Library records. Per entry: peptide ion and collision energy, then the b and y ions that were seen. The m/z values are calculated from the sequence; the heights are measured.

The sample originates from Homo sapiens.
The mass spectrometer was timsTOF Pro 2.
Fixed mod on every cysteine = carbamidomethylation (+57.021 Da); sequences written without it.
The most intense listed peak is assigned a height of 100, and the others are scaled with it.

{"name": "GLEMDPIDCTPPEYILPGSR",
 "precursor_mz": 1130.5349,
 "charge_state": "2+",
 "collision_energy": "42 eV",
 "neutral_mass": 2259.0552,
 "mzs": [300.1554, 416.2252, 529.3093, 546.2228, 642.3933, 643.2756, 756.3597, 805.4567, 871.3866, 1031.4172, 1031.5520, 1128.6047, 1132.4650, 1455.6130, 1504.7101],
 "intensities": [8, 100, 51, 4, 11, 20, 19, 39, 14, 9, 4, 25, 16, 18, 24],
 "ion": ["b3", "y4", "y5", "b5", "y6", "b6", "b7", "y7", "b8", "b9", "y9", "y10", "b10", "b13", "y13"]}

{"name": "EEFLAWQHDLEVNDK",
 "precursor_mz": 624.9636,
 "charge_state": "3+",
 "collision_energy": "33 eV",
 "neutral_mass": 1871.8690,
 "mzs": [262.1397, 376.1827, 485.2354, 549.2647, 604.2937, 642.3044, 677.8229, 734.3650, 807.8992, 832.4047, 969.4636, 1097.5222],
 "intensities": [57, 100, 38, 50, 78, 47, 63, 46, 39, 40, 39, 14],
 "ion": ["y2", "y3", "y8 2+", "y9 2+", "y5", "y10 2+", "y11 2+", "y12 2+", "y13 2+", "y7", "y8", "y9"]}

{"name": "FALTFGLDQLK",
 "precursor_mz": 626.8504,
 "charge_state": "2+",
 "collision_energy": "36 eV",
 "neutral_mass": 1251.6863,
 "mzs": [219.1128, 332.1969, 388.2554, 433.2445, 503.2824, 616.3665, 637.3344, 673.3879, 750.4185, 820.4564, 921.5040, 1034.5881, 1105.6252],
 "intensities": [30, 16, 30, 17, 24, 28, 11, 100, 21, 36, 31, 11, 22],
 "ion": ["b2", "b3", "y3", "b4", "y4", "y5", "b6", "y6", "b7", "y7", "y8", "y9", "y10"]}

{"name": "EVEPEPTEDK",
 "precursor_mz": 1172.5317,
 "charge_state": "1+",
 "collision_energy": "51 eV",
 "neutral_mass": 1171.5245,
 "mzs": [589.2828, 815.3781, 911.3993, 944.4207, 1026.4263],
 "intensities": [70, 59, 65, 52, 100],
 "ion": ["y5", "y7", "b8", "y8", "b9"]}

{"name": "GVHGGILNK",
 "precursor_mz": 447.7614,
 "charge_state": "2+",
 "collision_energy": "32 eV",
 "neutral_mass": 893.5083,
 "mzs": [294.1561, 408.1990, 521.2831, 544.3453, 601.3668, 634.3671, 738.4257],
 "intensities": [67, 59, 55, 63, 85, 100, 47],
 "ion": ["b3", "b5", "b6", "y5", "y6", "b7", "y7"]}

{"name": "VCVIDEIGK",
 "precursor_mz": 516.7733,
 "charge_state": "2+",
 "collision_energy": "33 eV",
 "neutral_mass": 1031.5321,
 "mzs": [260.1064, 317.2183, 359.1747, 446.2609, 561.2878, 587.2858, 674.3719, 716.3284, 773.4404, 933.4710],
 "intensities": [38, 56, 56, 7, 81, 22, 53, 8, 38, 100],
 "ion": ["b2", "y3", "b3", "y4", "y5", "b5", "y6", "b6", "y7", "y8"]}

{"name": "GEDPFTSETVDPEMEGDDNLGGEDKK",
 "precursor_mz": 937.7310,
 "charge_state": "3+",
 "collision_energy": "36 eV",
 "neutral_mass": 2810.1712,
 "mzs": [302.0983, 546.2195, 633.3203, 647.2672, 734.2991, 817.3541, 924.4018, 1063.4579, 1082.9630, 1133.4868],
 "intensities": [74, 57, 54, 94, 81, 100, 58, 36, 72, 83],
 "ion": ["b3", "b5", "y6", "b6", "b7", "y15 2+", "y17 2+", "b10", "y20 2+", "y21 2+"]}

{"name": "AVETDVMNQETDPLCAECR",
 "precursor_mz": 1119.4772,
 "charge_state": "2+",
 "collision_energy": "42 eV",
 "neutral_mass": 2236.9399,
 "mzs": [746.3389, 905.3968, 988.4404, 1121.4714, 1218.5306, 1250.5140],
 "intensities": [60, 59, 40, 100, 69, 11],
 "ion": ["b7", "y7", "b9", "y9", "b11", "y10"]}